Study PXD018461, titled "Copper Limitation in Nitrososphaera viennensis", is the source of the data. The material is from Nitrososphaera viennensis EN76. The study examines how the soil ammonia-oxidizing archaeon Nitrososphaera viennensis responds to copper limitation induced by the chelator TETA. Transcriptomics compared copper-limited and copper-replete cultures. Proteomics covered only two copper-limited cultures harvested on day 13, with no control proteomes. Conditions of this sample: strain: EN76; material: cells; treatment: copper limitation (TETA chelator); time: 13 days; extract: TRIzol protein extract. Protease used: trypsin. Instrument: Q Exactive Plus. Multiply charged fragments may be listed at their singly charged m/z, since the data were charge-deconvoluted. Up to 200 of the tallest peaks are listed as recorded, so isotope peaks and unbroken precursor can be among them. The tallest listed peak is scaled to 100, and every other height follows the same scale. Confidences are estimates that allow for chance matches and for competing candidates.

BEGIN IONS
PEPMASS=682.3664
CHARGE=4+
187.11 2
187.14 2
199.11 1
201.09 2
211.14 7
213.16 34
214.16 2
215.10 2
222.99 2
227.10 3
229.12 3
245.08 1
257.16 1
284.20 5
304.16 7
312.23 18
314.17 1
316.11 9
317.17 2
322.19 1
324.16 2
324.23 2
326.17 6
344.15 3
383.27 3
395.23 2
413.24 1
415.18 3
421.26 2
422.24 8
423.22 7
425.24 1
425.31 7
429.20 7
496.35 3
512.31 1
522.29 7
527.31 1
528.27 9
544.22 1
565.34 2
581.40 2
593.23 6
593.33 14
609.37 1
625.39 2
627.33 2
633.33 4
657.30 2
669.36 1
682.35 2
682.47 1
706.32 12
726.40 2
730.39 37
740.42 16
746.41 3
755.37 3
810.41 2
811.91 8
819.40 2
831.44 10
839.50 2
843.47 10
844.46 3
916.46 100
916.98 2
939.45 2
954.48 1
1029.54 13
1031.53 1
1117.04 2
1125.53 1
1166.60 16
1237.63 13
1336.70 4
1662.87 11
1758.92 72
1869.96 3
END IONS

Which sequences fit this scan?
LVVIAEDVEPPEVVAHLPILC[Carbamidomethyl]EER - confident, 99%

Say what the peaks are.
y7 916.46; y15 1758.92; b2 213.16; b3 312.23; b7 740.42; y9 1166.60; PPEVVA internal 593.33; y8 1029.54; y10 1237.63; y5 706.32; y14^2+ 831.44; AED internal 316.11; IAED internal 429.20; PPEVV internal 522.29; VEPP internal 423.22; b4 425.31; y2 304.16; LP internal 211.14; VEP internal 326.17; y4 593.23; VIA internal 284.20; y11 1336.70; AEDV internal 415.18; EDV internal 344.15; EP internal 227.10; VE internal 229.12; VVIA internal 383.27; y16-18 1869.96; b5 496.35; VAHL internal 421.26; y6 819.40; AE internal 201.09; DV-28 internal 187.11; EPP internal 324.16; b8 839.50; LPI internal 324.23; b2 isotope 214.16; DV internal 215.10; b6 625.39; AHL internal 322.19; EP-28 internal 199.11; VIAE internal 413.24; PEVV internal 425.24; IAE internal 314.17; ED internal 245.08

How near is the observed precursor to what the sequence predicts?
That is an error of +0.2 ppm, since the calculated m/z is 682.3663.

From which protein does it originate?
Large ribosomal subunit protein eL8 (rpl7ae, A0A060HL12), residues 50 to 73.

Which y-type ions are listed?
y2, y4, y5, y6, y7, y8, y9, y10, y11, y14 and y15.

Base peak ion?
What appears at m/z 916.46 is y7, namely the last 7 residues (PILCEER), charge 1+.